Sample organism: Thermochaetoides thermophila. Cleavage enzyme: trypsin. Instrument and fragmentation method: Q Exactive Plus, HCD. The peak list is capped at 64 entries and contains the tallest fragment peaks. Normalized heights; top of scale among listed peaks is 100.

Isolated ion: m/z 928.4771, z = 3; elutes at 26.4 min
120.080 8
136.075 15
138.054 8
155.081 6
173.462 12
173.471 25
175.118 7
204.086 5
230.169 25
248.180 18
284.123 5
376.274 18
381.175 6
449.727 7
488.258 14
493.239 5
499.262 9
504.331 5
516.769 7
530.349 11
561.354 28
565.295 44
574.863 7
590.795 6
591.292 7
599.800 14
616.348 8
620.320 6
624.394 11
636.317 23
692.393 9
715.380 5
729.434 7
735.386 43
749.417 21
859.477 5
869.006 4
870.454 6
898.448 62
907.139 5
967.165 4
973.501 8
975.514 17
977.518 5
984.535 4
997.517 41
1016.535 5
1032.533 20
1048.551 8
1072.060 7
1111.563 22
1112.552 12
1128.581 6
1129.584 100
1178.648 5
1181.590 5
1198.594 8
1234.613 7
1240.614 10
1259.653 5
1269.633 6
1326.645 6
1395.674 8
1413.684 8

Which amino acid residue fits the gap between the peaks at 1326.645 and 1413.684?
Observed 87.039, residue mass 87.032, matched to serine (S).

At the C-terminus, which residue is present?
Lysine (K).

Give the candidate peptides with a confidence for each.
(+229.16)-GSFDVYVNSAGSLQPGPEGMGQK(+229.16) (90%)

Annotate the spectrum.
376.274 [y1+], 504.331 [y2+], 561.354 [y3+], 692.393 [y4+], 749.417 [y5+], 975.514 [y7+], 488.258 [y7++], 1032.533 [y8+], 516.769 [y8++], 1129.584 [y9+], 565.295 [y9++], 636.317 [b4+], 735.386 [b5+], 898.448 [b6+], 997.517 [b7+], 1111.563 [b8+], 1198.594 [b9+], 1269.633 [b10+], 1326.645 [b11+], 1413.684 [b12+], 1112.552 [y9-NH3+], 1240.614 [y10-NH3+], 620.320 [y10-H2O++], 1395.674 [b12-H2O+], 870.454 [a6+], 155.081 [int PG], 284.123 [int GPE], 381.175 [int PGPE], 120.080 [Imm-F], 136.075 [Imm-Y], 230.169 [intact tag]

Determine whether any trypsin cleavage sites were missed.
Count: 0.

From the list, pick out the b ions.
b4, b5, b6, b7, b8, b9, b10, b11 and b12.

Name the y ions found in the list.
y1, y2, y3, y4, y5, y7, y8 and y9.